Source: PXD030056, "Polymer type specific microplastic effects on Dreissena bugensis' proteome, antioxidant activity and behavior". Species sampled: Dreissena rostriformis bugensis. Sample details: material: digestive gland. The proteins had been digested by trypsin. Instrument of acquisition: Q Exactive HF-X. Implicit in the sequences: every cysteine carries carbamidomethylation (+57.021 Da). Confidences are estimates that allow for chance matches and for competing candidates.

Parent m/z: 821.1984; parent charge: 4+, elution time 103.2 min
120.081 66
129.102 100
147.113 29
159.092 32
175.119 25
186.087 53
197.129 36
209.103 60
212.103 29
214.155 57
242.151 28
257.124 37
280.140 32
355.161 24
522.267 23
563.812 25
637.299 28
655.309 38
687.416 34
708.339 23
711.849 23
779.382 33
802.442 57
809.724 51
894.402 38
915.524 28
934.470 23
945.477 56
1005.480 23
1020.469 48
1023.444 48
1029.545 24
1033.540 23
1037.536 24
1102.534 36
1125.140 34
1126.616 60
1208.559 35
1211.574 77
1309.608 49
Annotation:
147.113: y1
1211.574: y11
1125.140: y20²⁺
209.103: b2
280.140: b3
522.267: b5
934.470: b9
1033.540: b10
915.524: b17²⁺
129.102: y1-H2O
120.081: imm. F
Candidates:
1) AHALELGNQVPTKPILFLKPTSSYITEGEK [fairly high]
Calculated monoisotopic mass: 3280.7707 Da
Protein: Oxaloacetate tautomerase FAHD1, mitochondrial (DPMN_168173, A0A9D4IWZ7)
Precursor neutral mass: 3280.764 Da